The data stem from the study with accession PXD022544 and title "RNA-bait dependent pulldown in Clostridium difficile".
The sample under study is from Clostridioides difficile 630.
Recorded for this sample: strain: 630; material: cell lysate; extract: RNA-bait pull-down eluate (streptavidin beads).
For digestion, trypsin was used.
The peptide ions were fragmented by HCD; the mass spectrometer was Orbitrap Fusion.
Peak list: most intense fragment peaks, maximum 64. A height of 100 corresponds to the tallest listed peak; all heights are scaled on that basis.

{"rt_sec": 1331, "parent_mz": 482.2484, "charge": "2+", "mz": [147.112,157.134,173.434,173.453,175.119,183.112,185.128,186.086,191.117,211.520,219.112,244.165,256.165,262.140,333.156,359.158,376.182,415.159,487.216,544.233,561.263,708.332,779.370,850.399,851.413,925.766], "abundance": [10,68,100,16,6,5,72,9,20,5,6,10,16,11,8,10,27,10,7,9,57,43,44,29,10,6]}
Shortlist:
- LAAFGQNDK [99%]
Mods: none
Formula: C42H66N12O14
Theoretical neutral mass: 962.4821 Da
Share of listed intensity explained: 74%
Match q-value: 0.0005
Source protein: Bifunctional carbon monoxide dehydrogenase/acetyl-CoA synthase, subunit delta (CD630_07250, Q189S1)
Measured neutral mass: 962.482 Da
Order not fixed by the main ion series: G5-Q6
Fragment annotation:
m/z 147.112: y1
m/z 157.134: a2
m/z 185.128: b2
m/z 186.086: int(GQ)
m/z 191.117: int(AF-CO)
m/z 219.112: int(AF)
m/z 256.165: b3
m/z 262.140: y2
m/z 333.156: int(FGQ)
m/z 359.158: y3-NH3
m/z 376.182: y3
m/z 415.159: int(GQND)
m/z 487.216: y4-NH3
m/z 544.233: y5-NH3
m/z 561.263: y5
m/z 708.332: y6
m/z 779.370: y7
m/z 850.399: y8